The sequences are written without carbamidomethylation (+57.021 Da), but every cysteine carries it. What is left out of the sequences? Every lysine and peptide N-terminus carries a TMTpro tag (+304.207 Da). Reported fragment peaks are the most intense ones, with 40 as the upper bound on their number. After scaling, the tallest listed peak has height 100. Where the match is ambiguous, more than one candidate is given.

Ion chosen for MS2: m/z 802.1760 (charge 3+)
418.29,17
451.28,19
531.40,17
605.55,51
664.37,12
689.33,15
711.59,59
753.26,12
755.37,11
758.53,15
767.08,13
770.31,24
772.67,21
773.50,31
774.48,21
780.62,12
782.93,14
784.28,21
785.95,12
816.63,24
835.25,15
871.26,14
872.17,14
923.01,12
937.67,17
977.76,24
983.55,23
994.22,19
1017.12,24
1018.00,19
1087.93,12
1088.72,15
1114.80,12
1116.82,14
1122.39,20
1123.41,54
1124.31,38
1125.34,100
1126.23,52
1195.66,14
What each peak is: 418.29 = b1, 451.28 = y1, 531.40 = b2, 605.55 = y5^2+, 664.37 = y3, 711.59 = y7^2+, 755.37 = b4-H2O, 773.50 = b4, 816.63 = y9^2+, 871.26 = b10^2+, 937.67 = y11^2+, 977.76 = b12^2+, 983.55 = b6, 994.22 = y12^2+, 1195.66 = b8
Peptide: LINQPLPDLKNVK (confidence 0.99)
Modifications: only the fixed ones
Molecular formula: C92[13C]21H193N21[15N]6O28
Monoisotopic mass: 2403.5035 Da
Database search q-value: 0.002
Species: Homo sapiens
Order taken from the database: N3-Q4, P5-L6, P7-D8, L9-K10, N11-V12

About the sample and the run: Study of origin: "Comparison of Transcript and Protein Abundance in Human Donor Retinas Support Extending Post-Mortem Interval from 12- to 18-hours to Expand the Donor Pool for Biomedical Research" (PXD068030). The specimen is from Homo sapiens. The sample: material: retina (macular punch inferior to fovea); mixed in multiplex: post-mortem interval 12 h and 18 h, 7 donors; fraction: high pH fraction 35% acetonitrile. The proteins had been digested by trypsin. Instrument = Orbitrap Eclipse; fragmentation = CID. Low-resolution MS/MS; allow 0.5 m/z on fragment masses.